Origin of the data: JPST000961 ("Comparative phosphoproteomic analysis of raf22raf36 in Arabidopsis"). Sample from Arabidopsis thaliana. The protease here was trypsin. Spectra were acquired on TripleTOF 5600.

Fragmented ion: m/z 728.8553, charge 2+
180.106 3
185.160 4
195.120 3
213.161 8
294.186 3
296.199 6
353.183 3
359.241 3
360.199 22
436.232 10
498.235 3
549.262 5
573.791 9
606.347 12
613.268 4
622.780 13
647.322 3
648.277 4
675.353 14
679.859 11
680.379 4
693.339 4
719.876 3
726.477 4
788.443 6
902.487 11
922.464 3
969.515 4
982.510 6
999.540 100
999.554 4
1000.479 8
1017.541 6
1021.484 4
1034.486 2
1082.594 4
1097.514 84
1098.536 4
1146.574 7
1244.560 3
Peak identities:
- y3, 436.23
- y5, 606.35
- y8, 1000.48
- y9, 1097.51
- y9 2+, 549.26
- y10, 1244.56
- y10 2+, 622.78
- b2, 213.16
- b3, 360.20
- b9, 1021.48
- y6-H3PO4, 675.35
- y7-H3PO4, 788.44
- y8-H3PO4, 902.49
- y9-H3PO4, 999.54
- y10-H3PO4, 1146.57
- y10-H3PO4 2+, 573.79
- b3-CH4SO, 296.20
- prec-H3PO4 2+, 679.86
Proposed sequence: VLM(+15.99)PNLS(+79.97)GIFNR
Estimated probability: 99%
PTMs: oxidation on M3 and phosphorylation on S7
Elemental formula: C61H102N17O20PS
Monoisotopic mass: 1455.6945 Da
Mass error: +1.0 ppm
Intensity explained: 81%
Residues whose order the peaks leave open: V1-L2, N5-S7, G8-I9, F10-R12